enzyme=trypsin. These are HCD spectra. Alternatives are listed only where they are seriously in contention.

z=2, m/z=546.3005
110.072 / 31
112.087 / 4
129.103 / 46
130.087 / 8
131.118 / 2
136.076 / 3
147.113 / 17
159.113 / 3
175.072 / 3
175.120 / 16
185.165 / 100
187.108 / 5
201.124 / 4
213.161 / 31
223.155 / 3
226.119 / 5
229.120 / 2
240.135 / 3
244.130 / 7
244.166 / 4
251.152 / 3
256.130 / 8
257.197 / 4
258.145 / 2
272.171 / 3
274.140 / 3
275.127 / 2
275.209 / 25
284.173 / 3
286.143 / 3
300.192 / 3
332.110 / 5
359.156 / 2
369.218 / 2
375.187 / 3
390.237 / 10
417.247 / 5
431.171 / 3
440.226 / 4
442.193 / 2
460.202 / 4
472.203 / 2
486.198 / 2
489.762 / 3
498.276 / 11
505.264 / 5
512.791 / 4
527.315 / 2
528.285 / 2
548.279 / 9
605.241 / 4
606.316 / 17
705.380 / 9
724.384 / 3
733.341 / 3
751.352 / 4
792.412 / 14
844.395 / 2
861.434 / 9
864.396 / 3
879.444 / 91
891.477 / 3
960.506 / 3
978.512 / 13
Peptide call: IVSSVTDDKK, 99%
Molecular formula: C46H82N12O18 | Bond coverage: 9 of 9
Annotation:
y1-18 129.10
y1-17 130.09
y1 147.11
internal VS-28 159.11
internal SS 175.07
a2 185.17
internal VS 187.11
internal VT 201.12
b2 213.16
internal DK 244.13
internal VSS-18 256.13
y2-18 257.20
internal VSS 274.14
y2 275.21
b3 300.19
internal TDD 332.11
internal DDK 359.16
b4-18 369.22
internal SSVT 375.19
y3 390.24
y8^2 440.23
internal TDDK 460.20
y9^2 489.76
y4 505.26
y5 606.32
y6 705.38
y7 792.41
y8-18 861.43
y8 879.44
y9-18 960.51
y9 978.51